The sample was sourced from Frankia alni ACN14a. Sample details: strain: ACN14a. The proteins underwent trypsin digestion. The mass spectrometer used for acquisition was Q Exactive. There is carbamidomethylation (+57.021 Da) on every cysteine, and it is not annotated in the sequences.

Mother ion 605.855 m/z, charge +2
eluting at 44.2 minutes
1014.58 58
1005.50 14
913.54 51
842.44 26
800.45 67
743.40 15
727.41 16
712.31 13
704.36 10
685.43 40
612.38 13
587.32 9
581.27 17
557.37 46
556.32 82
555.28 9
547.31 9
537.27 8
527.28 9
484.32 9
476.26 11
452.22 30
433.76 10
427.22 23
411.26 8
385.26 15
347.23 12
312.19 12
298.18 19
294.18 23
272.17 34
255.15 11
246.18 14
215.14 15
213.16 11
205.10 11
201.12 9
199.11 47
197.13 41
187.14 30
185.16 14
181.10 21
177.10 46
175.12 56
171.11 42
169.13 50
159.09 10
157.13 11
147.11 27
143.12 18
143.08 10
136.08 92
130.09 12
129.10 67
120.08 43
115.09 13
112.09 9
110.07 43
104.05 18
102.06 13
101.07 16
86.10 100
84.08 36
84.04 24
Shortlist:
- VPTLDGAPLTVK	99%
Modified residues: none
Chemical formula: C55H95N13O17
Theoretical neutral mass: 1209.6969 Da
Share of listed intensity explained: 48%
Bonds covered: 9 of 11
Source protein: Chaperone protein DnaJ (dnaJ, Q0RBC2)
Location: 315-326
Protein's organism: Frankia alni
Precursor neutral mass: 1209.695 Da
Peak annotations:
mz,ion
84.08,imm. K-NH3
86.10,imm. L/I
129.10,y(1)-H2O
130.09,y(1)-NH3
147.11,y(1)
169.13,a(2)
197.13,b(2)
246.18,y(2)
294.18,PTL-H2O internal
298.18,b(3)
312.19,PTL internal
347.23,y(3)
411.26,b(4)
427.22,PTLD internal
547.31,y(11)-H2O++
555.28,PTLDGA internal
556.32,y(11)++
557.37,y(5)
685.43,y(7)
800.45,y(8)
913.54,y(9)
1014.58,y(10)